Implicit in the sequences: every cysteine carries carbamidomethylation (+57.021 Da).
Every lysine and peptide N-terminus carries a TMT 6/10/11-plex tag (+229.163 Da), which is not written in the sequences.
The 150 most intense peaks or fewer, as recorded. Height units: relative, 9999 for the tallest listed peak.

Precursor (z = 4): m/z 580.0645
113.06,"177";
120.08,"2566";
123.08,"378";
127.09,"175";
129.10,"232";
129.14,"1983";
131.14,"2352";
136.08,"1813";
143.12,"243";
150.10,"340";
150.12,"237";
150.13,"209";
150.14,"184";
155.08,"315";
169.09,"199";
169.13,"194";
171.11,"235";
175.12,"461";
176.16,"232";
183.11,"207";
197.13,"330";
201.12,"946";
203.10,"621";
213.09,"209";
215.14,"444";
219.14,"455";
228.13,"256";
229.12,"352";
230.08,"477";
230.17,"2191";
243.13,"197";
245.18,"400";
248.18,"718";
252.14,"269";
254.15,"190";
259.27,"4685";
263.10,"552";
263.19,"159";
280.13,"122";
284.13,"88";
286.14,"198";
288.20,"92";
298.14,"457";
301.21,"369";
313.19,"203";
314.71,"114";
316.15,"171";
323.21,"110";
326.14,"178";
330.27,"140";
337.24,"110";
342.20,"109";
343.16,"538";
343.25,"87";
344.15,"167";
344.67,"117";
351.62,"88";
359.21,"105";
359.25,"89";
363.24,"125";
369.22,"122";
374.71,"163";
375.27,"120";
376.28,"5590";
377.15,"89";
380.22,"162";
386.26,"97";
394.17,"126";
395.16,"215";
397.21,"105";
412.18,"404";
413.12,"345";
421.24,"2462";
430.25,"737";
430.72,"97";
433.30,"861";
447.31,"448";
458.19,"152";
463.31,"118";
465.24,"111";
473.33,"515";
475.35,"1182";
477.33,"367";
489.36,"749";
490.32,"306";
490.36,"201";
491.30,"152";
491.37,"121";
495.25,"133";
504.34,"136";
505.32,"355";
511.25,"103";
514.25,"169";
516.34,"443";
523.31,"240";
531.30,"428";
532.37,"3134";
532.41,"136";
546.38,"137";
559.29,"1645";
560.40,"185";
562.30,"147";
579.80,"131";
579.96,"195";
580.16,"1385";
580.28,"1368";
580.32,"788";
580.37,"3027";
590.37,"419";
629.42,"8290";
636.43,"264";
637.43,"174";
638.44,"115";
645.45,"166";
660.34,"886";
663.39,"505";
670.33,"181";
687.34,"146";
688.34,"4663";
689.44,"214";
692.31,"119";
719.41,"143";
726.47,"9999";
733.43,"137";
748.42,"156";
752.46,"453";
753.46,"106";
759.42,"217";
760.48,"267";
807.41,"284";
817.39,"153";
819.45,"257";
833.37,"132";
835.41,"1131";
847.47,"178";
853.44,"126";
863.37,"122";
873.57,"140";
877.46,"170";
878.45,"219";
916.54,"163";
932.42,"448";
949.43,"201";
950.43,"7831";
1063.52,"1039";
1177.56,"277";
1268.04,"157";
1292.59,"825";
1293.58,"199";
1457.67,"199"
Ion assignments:
mz,ion
376.28,y1
475.35,y2
532.37,y3
629.42,y4
726.47,y5
301.21,b1
430.25,b2
559.29,b3
688.34,b4
835.41,b5
950.43,b6
1063.52,b7
1177.56,b8
1292.59,b9
359.25,y1-NH3
670.33,b4-H2O
817.39,b5-H2O
932.42,b6-H2O
531.30,a3
660.34,a4
807.41,a5
127.09,internal PG-CO
155.08,internal PG
169.13,internal VP-CO
183.11,internal LS-H2O
197.13,internal VP
201.12,internal LS
228.13,internal LN
229.12,internal DL
230.08,internal ND
252.14,internal PPG
254.15,internal PGV
263.10,internal FD
298.14,internal DLS-H2O
316.15,internal DLS
343.16,internal DLN
458.19,internal DLND
120.08,immonium F
230.17,cleaved tag
129.14,reporter ion
131.14,reporter ion
1293.58,b9 isotope
Putative peptide: AEEEFDLNDLSVPPGVK
Confidence in the match: 0.99
Other contenders: none close
Mods: only the fixed ones
Monoisotopic mass: 2316.2255 Da
Bond coverage: 14 of 16
From protein: RNA polymerase sigma factor SigA (sigA, P06224)
Protein's organism: Bacillus subtilis
Precursor neutral mass: 2316.229 Da
Order not shown by the fragments: L10-V12

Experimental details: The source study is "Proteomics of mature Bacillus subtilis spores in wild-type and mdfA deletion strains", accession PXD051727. Derived from Bacillus subtilis PY79. Experimental condition: strain: PY79; material: mature spores; extract: high pH reversed-phase peptide fraction; fraction: 2. The sample was digested using trypsin. The peptides were measured on Orbitrap Fusion.